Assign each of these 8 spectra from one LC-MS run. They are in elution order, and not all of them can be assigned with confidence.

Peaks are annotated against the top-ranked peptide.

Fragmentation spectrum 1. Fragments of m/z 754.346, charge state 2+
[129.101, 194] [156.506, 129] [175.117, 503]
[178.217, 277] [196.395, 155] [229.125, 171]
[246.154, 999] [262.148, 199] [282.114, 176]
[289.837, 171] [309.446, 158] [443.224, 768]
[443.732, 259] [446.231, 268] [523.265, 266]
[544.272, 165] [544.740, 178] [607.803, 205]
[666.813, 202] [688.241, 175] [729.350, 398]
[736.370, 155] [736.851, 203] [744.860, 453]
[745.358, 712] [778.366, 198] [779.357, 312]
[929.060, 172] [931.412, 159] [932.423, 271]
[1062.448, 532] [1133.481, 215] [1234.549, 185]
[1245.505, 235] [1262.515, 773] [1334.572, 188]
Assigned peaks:
- 175.117: y1
- 229.125: y2-17
- 246.154: y2
- 443.224: y8^2
- 446.231: y4
- 729.350: y7
- 1062.448: b12
- 1133.481: b13
- 1245.505: b14-17
- 1262.515: b14
Peptide matches:
  (pyro)-EAGGGGPDRGPEAEAR	less likely

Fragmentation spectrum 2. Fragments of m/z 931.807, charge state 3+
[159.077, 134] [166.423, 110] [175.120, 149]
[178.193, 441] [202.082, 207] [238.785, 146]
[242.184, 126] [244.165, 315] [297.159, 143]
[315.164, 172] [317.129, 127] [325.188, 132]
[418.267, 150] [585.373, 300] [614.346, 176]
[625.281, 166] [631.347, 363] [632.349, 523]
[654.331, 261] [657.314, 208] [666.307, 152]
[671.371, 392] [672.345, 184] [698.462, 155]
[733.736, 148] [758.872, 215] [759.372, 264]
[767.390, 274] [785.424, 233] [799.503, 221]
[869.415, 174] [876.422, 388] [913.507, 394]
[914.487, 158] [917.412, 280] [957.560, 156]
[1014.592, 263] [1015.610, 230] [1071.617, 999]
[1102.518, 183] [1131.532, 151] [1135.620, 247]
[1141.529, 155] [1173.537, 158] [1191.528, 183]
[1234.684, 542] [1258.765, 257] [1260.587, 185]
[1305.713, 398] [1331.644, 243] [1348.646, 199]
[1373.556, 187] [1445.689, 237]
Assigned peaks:
- 159.077: internal-AS
- 202.082: b2
- 244.165: y2
- 297.159: b3-18
- 315.164: b3
- 585.373: y5
- 657.314: b12-18^2
- 666.307: b12^2
- 698.462: y6
- 799.503: y7
- 876.422: b7
- 957.560: y9
- 1014.592: y10
- 1071.617: y11
- 1102.518: b9
- 1173.537: b10
- 1234.684: y12
- 1260.587: b11
- 1305.713: y13
Peptide matches:
  NSLEEFRPEASARAYGGSATIVNKPK selected as M+1	highly likely

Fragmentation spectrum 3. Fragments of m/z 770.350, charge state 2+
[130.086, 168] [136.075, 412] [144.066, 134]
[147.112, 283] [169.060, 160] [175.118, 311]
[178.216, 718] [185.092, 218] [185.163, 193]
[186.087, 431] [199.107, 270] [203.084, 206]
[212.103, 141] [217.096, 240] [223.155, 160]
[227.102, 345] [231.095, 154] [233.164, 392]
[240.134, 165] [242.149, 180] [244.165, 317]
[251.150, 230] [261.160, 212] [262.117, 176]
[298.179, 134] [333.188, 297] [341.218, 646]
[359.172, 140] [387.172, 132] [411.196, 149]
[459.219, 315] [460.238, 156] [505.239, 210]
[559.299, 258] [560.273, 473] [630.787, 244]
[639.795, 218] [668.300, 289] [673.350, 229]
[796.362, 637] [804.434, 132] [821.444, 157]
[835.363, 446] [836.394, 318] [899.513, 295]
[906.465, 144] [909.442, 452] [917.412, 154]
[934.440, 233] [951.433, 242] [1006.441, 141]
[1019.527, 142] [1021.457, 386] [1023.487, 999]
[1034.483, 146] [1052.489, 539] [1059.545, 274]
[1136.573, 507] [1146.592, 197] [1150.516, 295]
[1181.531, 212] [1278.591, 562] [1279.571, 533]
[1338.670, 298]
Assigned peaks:
- 130.086: y1-17
- 136.075: imm(Y)
- 147.112: y1
- 262.117: b2
- 359.172: b3
- 459.219: y5
- 560.273: y6
- 630.787: y12-18^2
- 639.795: y12^2
- 673.350: y7
- 951.433: y9
- 1034.483: y10-18
- 1052.489: y10
- 1181.531: y11
- 1278.591: y12
Peptide matches:
  FNPETDYLTGTD(-h2o)GK	about even
  FNPETDYLTGT(-h2o)DGK	less likely

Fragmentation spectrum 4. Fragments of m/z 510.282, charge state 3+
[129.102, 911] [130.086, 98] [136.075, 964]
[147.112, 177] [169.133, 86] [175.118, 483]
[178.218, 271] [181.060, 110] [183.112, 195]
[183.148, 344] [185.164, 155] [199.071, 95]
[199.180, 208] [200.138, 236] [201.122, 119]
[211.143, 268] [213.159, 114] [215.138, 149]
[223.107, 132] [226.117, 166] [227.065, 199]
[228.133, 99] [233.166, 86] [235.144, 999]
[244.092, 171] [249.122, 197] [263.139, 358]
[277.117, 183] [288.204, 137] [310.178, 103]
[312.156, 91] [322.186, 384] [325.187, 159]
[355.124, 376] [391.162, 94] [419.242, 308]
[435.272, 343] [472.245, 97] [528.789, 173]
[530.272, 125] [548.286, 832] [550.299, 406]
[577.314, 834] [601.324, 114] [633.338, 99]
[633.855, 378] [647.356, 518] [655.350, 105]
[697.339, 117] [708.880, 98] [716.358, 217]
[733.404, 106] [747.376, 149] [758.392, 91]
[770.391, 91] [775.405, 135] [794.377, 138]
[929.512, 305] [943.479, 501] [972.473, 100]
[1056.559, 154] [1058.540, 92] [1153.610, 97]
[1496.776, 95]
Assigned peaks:
- 129.102: y1-18
- 130.086: y1-17
- 136.075: imm(Y)
- 147.112: y1
- 235.144: a2
- 263.139: b2
- 325.187: internal-PLN
- 472.245: y9^2
- 528.789: y10^2
- 577.314: y11^2
- 601.324: y6
- 633.855: y12^2
- 716.358: y7
- 943.479: y9
- 1056.559: y10
- 1153.610: y11
Peptide matches:
  YVLPLNIDKAD(-h2o)TGK	about even
  YVLPLNIDKADT(-h2o)GK	less likely
  YVLPLNID(-h2o)KADTGK	less likely

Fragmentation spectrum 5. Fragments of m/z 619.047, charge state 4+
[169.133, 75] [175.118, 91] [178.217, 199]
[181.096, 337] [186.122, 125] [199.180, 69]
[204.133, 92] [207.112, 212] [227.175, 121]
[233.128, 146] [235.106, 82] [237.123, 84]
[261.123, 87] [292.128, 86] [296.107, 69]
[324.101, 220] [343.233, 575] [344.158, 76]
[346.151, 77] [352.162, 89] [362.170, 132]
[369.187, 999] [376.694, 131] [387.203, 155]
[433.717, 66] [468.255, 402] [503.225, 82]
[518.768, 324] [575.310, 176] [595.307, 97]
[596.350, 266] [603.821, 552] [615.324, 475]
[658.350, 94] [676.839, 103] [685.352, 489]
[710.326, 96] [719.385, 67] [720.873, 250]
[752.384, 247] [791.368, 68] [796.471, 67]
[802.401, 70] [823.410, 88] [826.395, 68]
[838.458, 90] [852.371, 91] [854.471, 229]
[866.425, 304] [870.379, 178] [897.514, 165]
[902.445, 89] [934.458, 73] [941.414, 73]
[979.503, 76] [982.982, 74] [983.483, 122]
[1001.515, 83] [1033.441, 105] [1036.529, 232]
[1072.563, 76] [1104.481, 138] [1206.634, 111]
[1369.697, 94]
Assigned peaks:
- 175.118: y1
- 186.122: internal-GK
- 207.112: internal-YA-28
- 233.128: internal-PY-28
- 235.106: internal-YA
- 261.123: internal-PY
- 292.128: internal-AYG
- 296.107: a2
- 324.101: b2
- 344.158: internal-PYT-18
- 346.151: internal-C(cam)GK
- 352.162: y3-17
- 362.170: internal-PYT
- 369.187: y3
- 376.694: y6^2
- 433.717: y7^2
- 468.255: y4
- 518.768: y9^2
- 575.310: y10^2
- 595.307: y11-17^2
- 603.821: y11^2
- 615.324: y5
- 676.839: y12-17^2
- 685.352: y12^2
- 710.326: b12-18^2
- 720.873: y13^2
- 752.384: y6
- 802.401: y14^2
- 852.371: b7-18
- 866.425: y7
- 870.379: b7
- 934.458: y16^2
- 979.503: y8
- 982.982: y17^2
- 983.483: y17^2 isotope
- 1033.441: b8
- 1036.529: y9
- 1104.481: b9
- 1206.634: y11
- 1369.697: y12
Peptide matches:
  YC(cam)GKPYTYAYGLGLNHFVPD(-h2o)R	highly likely

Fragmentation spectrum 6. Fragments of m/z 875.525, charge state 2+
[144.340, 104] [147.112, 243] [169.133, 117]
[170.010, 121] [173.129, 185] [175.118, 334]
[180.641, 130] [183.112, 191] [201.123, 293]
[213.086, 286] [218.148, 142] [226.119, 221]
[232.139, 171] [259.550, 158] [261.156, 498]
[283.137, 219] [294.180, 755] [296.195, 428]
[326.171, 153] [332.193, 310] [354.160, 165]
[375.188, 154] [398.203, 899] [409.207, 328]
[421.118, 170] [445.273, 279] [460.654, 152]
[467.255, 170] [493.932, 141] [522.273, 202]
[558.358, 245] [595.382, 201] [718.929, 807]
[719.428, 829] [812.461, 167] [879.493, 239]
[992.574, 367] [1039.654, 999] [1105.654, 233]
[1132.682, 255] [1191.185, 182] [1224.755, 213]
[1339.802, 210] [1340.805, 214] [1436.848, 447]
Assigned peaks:
- 147.112: y1
- 173.129: a2
- 183.112: b2-18
- 201.123: b2
- 213.086: internal-PN(deam)
- 261.156: y2
- 296.195: b3-18
- 326.171: internal-LPN(deam)
- 332.193: y3
- 398.203: internal-PN(deam)GK
- 445.273: y4
- 558.358: y5
- 595.382: internal-PVSVVL
- 718.929: y14^2
- 719.428: y14^2 isotope
- 1039.654: y10
- 1224.755: y12
- 1339.802: y13
- 1340.805: y13 isotope
- 1436.848: y14
Peptide matches:
  LSLPN(deam)GKPVSVVLLANK	highly likely

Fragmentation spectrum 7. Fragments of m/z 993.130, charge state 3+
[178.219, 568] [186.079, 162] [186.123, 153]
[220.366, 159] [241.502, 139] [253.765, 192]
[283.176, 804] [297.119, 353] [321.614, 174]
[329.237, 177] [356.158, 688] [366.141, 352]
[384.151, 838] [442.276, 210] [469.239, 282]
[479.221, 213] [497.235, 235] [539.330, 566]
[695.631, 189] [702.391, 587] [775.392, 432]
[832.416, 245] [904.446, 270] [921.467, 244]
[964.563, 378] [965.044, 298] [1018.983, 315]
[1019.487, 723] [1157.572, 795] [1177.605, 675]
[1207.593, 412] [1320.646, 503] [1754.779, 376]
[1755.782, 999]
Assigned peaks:
- 283.176: internal-PGK
- 297.119: internal-GD(-h2o)AA
- 356.158: a5
- 366.141: b5-18
- 384.151: b5
- 442.276: y4
- 469.239: a6
- 479.221: b6-18
- 497.235: b6
- 539.330: y5
- 702.391: y6
- 904.446: y8
- 1018.983: y18^2
- 1019.487: y18^2 isotope
- 1320.646: b14
- 1754.779: y15
Peptide matches:
  SGD(-h2o)AAIVDMVPGKPMC(cam)VESFSDYPPLGR	less likely
  S(-h2o)GDAAIVDMVPGKPMC(cam)VESFSDYPPLGR	less likely

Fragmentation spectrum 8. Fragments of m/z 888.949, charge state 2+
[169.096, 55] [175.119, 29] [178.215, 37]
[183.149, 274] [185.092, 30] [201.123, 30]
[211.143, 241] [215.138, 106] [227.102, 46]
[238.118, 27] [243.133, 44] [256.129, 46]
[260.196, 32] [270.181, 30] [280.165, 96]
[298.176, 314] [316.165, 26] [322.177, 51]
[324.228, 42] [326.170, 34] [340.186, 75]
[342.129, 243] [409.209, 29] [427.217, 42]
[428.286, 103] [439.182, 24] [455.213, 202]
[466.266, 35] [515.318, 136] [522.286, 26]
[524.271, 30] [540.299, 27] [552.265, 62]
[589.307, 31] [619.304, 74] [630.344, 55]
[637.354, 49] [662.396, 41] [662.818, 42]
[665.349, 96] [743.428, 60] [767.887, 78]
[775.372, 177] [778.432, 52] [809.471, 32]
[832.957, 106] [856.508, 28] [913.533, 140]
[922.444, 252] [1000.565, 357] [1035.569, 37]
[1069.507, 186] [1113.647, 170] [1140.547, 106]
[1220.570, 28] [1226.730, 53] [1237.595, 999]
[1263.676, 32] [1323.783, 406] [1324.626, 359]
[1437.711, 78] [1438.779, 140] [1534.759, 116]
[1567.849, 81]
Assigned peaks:
- 169.096: internal-PA
- 175.119: y1
- 183.149: internal-LP-28
- 185.092: internal-SP
- 201.123: internal-LS
- 211.143: internal-LP
- 215.138: a2
- 238.118: internal-SPA-18
- 243.133: b2
- 256.129: internal-SPA
- 280.165: internal-PLS-18
- 298.176: internal-PLS
- 316.165: internal-PAF
- 322.177: b3-18
- 324.228: internal-LPL
- 340.186: b3
- 466.266: internal-PLSPA
- 522.286: b5-18
- 540.299: b5
- 589.307: y5
- 619.304: y11^2
- 637.354: b6
- 662.818: y12^2
- 767.887: y14^2
- 775.372: y7
- 922.444: y8
- 1069.507: y9
- 1140.547: y10
- 1220.570: y11-17
- 1237.595: y11
- 1324.626: y12
- 1437.711: y13
- 1534.759: y14
Peptide matches:
  ELPLSPAFFGED(-h2o)GIFR	highly likely

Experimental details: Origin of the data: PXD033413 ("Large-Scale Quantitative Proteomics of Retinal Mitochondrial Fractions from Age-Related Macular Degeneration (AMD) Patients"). Taxonomy: Homo sapiens. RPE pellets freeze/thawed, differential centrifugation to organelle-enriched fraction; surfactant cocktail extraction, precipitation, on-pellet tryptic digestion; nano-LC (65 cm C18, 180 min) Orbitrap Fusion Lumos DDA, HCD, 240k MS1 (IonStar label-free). Peptides were generated by digestion with trypsin. Recorded on Orbitrap Fusion Lumos.